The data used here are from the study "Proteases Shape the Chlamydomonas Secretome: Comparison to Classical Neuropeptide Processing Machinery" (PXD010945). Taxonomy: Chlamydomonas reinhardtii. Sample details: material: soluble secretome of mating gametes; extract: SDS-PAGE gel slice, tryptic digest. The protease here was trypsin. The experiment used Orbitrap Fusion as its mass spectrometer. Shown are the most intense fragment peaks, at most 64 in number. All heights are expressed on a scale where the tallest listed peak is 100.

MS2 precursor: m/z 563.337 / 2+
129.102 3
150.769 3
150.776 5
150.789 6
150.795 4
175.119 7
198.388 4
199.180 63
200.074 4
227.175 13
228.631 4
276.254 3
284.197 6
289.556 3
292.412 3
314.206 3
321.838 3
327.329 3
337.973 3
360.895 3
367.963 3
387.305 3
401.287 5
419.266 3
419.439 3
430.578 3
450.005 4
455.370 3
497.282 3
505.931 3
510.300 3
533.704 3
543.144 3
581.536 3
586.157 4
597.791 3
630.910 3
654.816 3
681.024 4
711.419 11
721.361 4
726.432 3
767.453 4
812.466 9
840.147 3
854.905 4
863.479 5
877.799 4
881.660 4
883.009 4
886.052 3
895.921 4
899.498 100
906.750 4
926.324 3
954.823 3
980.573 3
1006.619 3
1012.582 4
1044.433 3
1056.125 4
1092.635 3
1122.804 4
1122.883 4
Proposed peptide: LISTFYLLR [confident, 99%]
Modifications: none; Monoisotopic mass: 1124.6594 Da; Bond coverage: 6 of 8; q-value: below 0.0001; Protein match: Macrocin O-methyltransferase (CHLRE_09g417350v5, A0A2K3DG47); Protein positions: 83-91; Organism: Chlamydomonas reinhardtii; Measured neutral mass: 1124.659 Da; Order not fixed by the main ion series: F5-Y6
Interpreted peaks:
175.119  y1+
401.287  y3+
711.419  y5+
812.466  y6+
899.498  y7+
1012.582  y8+
227.175  b2+
314.206  b3+
199.180  a2+